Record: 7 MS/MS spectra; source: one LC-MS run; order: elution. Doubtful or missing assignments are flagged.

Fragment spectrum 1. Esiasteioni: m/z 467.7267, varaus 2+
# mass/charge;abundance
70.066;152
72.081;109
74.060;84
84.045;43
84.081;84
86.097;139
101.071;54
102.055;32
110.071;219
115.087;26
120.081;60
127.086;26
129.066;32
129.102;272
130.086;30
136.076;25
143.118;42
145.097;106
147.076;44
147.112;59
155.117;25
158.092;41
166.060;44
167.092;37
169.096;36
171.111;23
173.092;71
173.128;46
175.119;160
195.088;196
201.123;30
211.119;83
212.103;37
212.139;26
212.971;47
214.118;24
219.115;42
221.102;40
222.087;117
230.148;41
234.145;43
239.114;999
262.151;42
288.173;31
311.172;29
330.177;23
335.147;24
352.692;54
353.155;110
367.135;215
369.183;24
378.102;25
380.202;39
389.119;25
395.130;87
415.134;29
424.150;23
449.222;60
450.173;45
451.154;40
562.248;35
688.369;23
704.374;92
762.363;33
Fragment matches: 175.12 = y1+, 562.25 = y4+, 762.36 = y6+, 173.09 = b2+, 158.09 = y1-NH3+, 74.06 = a1+, 145.10 = a2+, 84.05 = Imm-E-H2O, 86.10 = Imm-L/I, 102.06 = Imm-E
Proposed peptide: TASLEEER, probability 30%; else none of these, probability 70%

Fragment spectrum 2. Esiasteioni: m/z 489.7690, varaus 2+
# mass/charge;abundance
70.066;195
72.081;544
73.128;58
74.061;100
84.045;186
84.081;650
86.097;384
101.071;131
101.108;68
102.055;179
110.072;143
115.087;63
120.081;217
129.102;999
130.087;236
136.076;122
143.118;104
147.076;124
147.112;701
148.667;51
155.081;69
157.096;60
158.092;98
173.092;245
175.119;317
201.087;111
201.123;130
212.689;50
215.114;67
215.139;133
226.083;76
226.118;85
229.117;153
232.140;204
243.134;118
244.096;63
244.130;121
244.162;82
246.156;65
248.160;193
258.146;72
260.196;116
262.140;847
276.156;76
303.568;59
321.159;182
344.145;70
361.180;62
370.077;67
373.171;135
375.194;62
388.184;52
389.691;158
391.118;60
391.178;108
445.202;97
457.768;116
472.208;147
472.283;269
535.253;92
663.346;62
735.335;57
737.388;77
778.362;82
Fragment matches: nothing assigned
Proposed peptide: unassigned

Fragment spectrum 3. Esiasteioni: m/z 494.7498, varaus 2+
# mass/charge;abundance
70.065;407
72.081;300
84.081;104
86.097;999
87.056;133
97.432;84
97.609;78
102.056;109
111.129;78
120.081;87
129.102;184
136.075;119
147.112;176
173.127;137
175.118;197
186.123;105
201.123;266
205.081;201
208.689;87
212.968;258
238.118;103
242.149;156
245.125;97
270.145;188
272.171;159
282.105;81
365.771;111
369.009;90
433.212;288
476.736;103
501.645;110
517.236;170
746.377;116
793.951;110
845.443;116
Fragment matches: nothing assigned
Proposed peptide: not identified

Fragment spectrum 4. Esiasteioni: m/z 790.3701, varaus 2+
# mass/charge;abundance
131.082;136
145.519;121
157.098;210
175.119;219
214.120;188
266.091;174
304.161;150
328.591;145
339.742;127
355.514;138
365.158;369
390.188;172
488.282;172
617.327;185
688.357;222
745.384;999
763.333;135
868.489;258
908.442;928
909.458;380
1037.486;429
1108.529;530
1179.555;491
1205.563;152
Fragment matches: nothing assigned
Proposed peptide: unknown

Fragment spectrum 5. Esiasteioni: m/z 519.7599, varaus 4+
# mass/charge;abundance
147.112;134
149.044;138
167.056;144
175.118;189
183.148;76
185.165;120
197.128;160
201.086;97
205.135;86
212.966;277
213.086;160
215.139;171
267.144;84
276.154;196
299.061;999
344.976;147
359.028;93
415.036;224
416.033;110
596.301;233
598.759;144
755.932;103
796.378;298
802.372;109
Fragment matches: nothing assigned
Proposed peptide: no reliable match

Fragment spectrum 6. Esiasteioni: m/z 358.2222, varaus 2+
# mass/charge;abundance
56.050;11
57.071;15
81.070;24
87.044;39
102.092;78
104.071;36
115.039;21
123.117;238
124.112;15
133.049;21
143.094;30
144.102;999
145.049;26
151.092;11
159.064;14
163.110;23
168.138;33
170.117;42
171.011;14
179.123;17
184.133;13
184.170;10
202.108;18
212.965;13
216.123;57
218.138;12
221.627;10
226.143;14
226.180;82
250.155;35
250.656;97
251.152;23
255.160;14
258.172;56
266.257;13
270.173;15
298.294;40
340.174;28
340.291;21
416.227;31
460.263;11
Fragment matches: nothing assigned
Proposed peptide: unassigned

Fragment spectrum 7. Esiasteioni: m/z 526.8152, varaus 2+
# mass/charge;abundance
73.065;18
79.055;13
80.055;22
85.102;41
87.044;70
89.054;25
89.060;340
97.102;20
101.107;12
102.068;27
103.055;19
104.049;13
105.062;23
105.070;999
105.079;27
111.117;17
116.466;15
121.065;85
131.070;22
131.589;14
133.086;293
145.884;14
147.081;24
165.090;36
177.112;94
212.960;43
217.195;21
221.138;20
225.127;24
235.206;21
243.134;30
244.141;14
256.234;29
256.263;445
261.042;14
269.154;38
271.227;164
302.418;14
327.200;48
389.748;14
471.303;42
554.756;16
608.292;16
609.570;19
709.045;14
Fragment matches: nothing assigned
Proposed peptide: not identified

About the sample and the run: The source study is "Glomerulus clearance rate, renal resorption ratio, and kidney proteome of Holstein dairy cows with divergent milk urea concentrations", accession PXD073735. Source species: Bos taurus. The sample: strain: German Holstein; material: kidney cortex and medulla; medium: total mixed ration, 15% crude protein. Digestion: trypsin. The mass spectrometer used for acquisition was Q Exactive HF.